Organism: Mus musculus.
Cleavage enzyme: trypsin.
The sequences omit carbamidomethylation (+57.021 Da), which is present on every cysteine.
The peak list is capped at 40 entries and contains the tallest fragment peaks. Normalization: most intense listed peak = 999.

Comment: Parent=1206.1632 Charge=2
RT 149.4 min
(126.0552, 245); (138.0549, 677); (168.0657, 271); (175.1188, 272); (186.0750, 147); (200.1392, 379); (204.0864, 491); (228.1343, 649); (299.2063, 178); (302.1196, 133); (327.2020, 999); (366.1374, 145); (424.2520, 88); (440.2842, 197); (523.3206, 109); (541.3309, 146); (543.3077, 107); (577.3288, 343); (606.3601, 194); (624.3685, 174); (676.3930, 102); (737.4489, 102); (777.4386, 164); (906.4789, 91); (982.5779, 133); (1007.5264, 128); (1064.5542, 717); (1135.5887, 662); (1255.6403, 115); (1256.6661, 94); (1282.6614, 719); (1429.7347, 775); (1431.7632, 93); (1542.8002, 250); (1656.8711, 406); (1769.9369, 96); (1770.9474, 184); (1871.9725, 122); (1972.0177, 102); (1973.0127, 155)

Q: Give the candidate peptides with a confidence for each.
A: NLVLTTLNLFFAGTETVSTTLR - secure, 99%

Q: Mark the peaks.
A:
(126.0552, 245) [?]; (138.0549, 677) [?]; (168.0657, 271) [?]; (175.1188, 272) [y1+]; (186.0750, 147) [?]; (200.1392, 379) [a2+]; (204.0864, 491) [?]; (228.1343, 649) [b2+]; (299.2063, 178) [a3+]; (302.1196, 133) [?]; (327.2020, 999) [b3+]; (366.1374, 145) [?]; (424.2520, 88) [?]; (440.2842, 197) [b4+]; (523.3206, 109) [b5-H2O+]; (541.3309, 146) [b5+]; (543.3077, 107) [?]; (577.3288, 343) [y5+]; (606.3601, 194) [?]; (624.3685, 174) [b6-H2O+]; (676.3930, 102) [y6+]; (737.4489, 102) [b7-H2O+]; (777.4386, 164) [y7+]; (906.4789, 91) [y8+]; (982.5779, 133) [b9+]; (1007.5264, 128) [y9+]; (1064.5542, 717) [y10+]; (1135.5887, 662) [y11+]; (1255.6403, 115) [?]; (1256.6661, 94) [?]; (1282.6614, 719) [y12+]; (1429.7347, 775) [y13+]; (1431.7632, 93) [?]; (1542.8002, 250) [y14+]; (1656.8711, 406) [y15+]; (1769.9369, 96) [y16+]; (1770.9474, 184) [y16+ isotope]; (1871.9725, 122) [?]; (1972.0177, 102) [y18+]; (1973.0127, 155) [y18+ isotope]

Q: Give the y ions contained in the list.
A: y1, y5, y6, y7, y8, y9, y10, y11, y12, y13, y14, y15, y16 and y18.